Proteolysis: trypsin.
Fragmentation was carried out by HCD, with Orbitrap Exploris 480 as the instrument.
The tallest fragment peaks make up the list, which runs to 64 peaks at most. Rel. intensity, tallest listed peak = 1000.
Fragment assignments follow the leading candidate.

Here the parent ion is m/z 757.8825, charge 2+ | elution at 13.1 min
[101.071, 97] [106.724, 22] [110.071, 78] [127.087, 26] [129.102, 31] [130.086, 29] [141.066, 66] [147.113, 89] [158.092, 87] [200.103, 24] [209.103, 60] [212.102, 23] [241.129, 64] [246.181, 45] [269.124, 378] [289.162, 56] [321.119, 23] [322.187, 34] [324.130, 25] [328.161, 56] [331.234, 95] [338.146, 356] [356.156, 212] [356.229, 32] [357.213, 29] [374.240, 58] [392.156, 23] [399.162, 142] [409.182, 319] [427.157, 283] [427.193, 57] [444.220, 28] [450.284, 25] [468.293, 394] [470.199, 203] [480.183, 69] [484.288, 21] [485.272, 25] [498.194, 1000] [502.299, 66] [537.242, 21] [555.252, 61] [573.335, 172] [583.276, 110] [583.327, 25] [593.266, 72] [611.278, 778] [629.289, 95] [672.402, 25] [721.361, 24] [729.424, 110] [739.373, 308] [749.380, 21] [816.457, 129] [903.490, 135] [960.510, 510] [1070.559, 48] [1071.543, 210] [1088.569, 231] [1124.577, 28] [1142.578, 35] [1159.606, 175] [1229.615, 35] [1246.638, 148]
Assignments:
y(1) 147.113
y(2) 246.181
y(3) 374.240
y(4) 502.299
y(5) 573.335
y(6) 672.402
y(7) 729.424
y(8) 816.457
y(9) 903.490
y(10) 960.510
y(11) 1088.569
y(12) 1159.606
y(13) 1246.638
b(2) 141.066
b(3) 269.124
b(4) 356.156
b(5) 427.193
b(6) 555.252
y(1)-H2O 129.102
y(1)-NH3 130.086
y(3)-H2O 356.229
y(3)-NH3 357.213
y(4)-H2O 484.288
y(4)-NH3 485.272
y(11)-H2O 1070.559
y(11)-NH3 1071.543
y(12)-NH3 1142.578
y(13)-NH3 1229.615
b(4)-H2O 338.146
b(5)-H2O 409.182
b(6)-H2O 537.242
a(3) 241.129
a(4) 328.161
int. AQ 200.103
immonium Q 101.071
Top hit: (+26.02)-GGQSAQGSSGVAQQVK (prob. 0.90)
Calculated mass: 1513.7485 Da
Organism: Streptomyces albidoflavus
Measured neutral mass: 1513.750 Da
Order taken from the database: G1-G2